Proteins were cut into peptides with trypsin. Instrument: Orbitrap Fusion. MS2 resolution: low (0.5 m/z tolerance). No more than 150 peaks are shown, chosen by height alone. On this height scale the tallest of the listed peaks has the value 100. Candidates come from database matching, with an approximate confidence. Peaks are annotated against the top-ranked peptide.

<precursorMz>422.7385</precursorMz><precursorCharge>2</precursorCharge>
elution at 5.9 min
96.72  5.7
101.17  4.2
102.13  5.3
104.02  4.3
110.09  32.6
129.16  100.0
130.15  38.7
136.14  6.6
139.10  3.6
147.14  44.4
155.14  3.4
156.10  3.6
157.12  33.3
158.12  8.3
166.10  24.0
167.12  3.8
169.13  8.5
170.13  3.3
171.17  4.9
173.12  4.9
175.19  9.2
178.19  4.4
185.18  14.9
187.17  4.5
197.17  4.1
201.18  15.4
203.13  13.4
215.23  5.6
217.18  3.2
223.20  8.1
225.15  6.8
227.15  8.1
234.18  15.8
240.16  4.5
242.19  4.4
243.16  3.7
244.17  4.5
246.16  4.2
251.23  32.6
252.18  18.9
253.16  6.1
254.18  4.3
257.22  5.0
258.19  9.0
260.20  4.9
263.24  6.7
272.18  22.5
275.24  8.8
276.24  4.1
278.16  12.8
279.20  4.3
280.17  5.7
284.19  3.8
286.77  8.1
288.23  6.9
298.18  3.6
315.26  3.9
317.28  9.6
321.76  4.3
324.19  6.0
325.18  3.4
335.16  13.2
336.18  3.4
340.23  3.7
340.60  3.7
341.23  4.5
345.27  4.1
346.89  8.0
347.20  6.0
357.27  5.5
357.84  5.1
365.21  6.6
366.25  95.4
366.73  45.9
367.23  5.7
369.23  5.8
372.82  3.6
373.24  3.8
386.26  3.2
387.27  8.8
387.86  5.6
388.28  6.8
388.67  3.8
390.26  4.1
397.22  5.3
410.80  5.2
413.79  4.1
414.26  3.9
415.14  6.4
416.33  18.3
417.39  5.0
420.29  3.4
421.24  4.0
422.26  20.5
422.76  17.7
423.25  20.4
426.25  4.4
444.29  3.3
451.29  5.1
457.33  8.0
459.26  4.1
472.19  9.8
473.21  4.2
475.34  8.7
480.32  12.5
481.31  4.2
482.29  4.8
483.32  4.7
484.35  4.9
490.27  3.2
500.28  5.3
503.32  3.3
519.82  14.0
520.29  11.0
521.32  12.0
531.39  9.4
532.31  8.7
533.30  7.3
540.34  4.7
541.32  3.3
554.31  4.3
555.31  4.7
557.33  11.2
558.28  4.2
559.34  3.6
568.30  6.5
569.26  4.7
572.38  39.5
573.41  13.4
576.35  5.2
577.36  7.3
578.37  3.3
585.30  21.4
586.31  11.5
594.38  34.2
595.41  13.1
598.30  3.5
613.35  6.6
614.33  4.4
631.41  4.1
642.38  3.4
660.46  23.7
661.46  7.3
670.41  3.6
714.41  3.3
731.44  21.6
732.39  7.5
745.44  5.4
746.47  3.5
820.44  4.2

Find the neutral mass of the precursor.
A neutral mass of 843.462 Da follows from (m/z − 1.00728) × 2.

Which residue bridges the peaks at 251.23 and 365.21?
The gap equals 113.98 and corresponds to asparagine (N), which has a residue mass of 114.04.

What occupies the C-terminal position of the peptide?
Lysine, K.

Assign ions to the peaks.
imm. H 110.09
y1-18 129.16
imm. Y 136.14
y1 147.14
a2 223.20
b2 251.23
y2 260.20
y3 317.28
b3-18 347.20
b3 365.21
y6(2+) 366.25
y4 480.32
y4 isotope 481.31
a5 557.33
b5-17 568.30
b5 585.30
y5 594.38
y5 isotope 595.41
y6 731.44
y6 isotope 732.39

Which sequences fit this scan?
IHNYGIK
Assignment confidence: firm

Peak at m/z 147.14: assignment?
The peak at m/z 147.14 comes from y1, that is, the last residue (K), charge 1+.

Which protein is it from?
Carbamoyl phosphate synthase arginine-specific large chain (Nmar_1085, A9A4K3), residues 882 to 888.

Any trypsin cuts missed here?
Count: 0.